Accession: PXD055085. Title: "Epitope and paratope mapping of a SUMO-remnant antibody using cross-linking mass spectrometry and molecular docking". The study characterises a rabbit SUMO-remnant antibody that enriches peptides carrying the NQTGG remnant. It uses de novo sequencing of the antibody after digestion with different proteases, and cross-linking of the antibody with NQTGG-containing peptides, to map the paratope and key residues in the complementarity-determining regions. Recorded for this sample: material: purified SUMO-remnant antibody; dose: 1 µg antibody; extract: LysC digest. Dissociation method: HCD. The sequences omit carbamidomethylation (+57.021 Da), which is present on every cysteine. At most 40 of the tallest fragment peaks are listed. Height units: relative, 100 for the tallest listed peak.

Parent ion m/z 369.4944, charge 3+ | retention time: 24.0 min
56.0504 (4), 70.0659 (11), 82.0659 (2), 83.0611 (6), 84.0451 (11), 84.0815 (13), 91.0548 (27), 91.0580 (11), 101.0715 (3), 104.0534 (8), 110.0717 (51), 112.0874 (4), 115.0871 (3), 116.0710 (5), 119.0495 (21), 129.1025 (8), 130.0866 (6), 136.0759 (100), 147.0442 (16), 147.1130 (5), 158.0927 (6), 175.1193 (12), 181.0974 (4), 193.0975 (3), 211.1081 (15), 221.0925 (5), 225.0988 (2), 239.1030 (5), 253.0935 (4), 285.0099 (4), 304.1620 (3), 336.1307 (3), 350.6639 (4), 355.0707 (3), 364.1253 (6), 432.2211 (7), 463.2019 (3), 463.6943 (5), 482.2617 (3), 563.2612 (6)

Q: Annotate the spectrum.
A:
175.12	y1 +R
304.16	y2 +E
432.22	y3 +Q
563.26	y4 +M
350.66	y5++ +H
158.09	y1-NH3
463.20	y7-H2O++
463.69	y7-NH3++
225.10	int(DH-CO)
253.09	int(DH)
84.05	imm(E-H2O)
101.07	imm(Q)
104.05	imm(M)
110.07	imm(H)
112.09	imm(R-NH3)
136.08	imm(Y)

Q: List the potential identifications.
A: YQDHMQER
Posterior probability: 99%

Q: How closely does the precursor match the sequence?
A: With a calculated m/z of 369.4943, the error comes to +0.3 ppm.

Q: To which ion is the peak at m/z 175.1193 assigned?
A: m/z 175.1193 is identified as y1, representing the last residue (R), charge 1+.